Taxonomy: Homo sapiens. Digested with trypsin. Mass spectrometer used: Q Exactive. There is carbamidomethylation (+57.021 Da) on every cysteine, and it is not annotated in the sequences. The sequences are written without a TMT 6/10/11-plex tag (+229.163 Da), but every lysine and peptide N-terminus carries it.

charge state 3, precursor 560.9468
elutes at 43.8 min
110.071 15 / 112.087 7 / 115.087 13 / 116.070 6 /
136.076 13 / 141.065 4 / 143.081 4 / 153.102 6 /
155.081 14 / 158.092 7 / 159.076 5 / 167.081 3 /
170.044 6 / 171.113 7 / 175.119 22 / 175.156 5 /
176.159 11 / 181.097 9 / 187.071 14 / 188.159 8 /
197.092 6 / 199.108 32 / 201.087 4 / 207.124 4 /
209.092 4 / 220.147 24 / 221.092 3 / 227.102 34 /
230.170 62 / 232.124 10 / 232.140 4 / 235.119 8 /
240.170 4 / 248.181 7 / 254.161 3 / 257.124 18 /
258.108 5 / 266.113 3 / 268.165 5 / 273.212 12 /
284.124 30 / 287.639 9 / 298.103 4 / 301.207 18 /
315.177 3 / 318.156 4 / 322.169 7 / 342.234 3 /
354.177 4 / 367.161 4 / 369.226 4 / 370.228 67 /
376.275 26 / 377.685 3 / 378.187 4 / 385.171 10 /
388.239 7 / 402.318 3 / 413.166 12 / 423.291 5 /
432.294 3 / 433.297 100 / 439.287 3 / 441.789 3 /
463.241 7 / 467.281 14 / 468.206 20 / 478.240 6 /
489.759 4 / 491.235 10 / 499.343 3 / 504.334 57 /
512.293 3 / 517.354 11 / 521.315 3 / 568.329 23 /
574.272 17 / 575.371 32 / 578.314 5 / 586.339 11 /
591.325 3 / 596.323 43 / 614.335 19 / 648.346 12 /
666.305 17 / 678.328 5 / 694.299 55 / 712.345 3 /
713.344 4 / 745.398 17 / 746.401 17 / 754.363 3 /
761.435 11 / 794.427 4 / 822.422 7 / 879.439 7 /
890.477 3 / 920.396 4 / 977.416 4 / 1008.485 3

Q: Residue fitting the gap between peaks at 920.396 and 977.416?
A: The difference is 57.020, which corresponds to glycine (G), residue mass 57.021.

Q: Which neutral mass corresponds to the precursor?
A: First m/z − 1.00728, then × 3: 1679.819 Da.

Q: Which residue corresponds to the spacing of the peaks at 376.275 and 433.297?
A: A gap of 57.022 fits glycine (G), residue mass 57.021.

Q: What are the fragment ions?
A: 230.170 intact tag, 258.108 internal-GEA, 266.113 internal-PEG-H2O, 273.212 a1, 284.124 internal-PEG, 301.207 b1, 370.228 b2-H3PO4, 376.275 y1, 413.166 internal-EPEG, 433.297 y2, 467.281 b3-H3PO4, 468.206 b2, 504.334 y3, 575.371 y4, 596.323 b4-H3PO4, 666.305 a4, 694.299 b4, 761.435 y6, 822.422 b6-H3PO4, 879.439 b7-H3PO4, 890.477 y7, 920.396 b6, 977.416 b7, 1008.485 b8-H3PO4

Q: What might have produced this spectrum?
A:
1) AS[+79.9663]PEPEGEAAGK (prob. 99%)

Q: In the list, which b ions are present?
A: b1, b2, b4, b6 and b7.